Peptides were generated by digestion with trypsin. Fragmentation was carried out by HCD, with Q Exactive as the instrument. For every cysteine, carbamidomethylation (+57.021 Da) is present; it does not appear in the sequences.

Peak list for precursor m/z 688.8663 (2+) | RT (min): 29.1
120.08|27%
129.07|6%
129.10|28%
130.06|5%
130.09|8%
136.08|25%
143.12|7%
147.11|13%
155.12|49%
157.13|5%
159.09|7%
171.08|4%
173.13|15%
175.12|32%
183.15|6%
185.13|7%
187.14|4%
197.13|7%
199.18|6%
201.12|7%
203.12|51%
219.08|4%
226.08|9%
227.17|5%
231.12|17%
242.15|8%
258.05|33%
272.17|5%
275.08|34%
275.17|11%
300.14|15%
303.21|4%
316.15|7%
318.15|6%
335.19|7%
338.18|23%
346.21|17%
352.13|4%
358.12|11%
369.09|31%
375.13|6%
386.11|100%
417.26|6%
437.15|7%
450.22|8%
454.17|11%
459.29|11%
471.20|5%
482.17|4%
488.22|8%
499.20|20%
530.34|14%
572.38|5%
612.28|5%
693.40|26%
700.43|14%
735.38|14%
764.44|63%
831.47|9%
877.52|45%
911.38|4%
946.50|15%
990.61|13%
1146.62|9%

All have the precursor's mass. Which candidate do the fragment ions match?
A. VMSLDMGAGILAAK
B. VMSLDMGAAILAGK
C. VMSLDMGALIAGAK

Answer: C
b and y ions with a match: 8 for A, 9 for B and 11 for C.

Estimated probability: 99%
Annotation:
129.10: y1-H2O
130.09: y1-NH3
147.11: y1
201.12: y2-NH3
203.12: a2
231.12: b2
242.15: internal GAL
275.17: y3
300.14: b3-H2O
316.15: internal SLD
318.15: b3
346.21: y4
375.13: internal DMGA
459.29: y5
572.38: y6
700.43: y8
831.47: y9
946.50: y10
1146.62: y12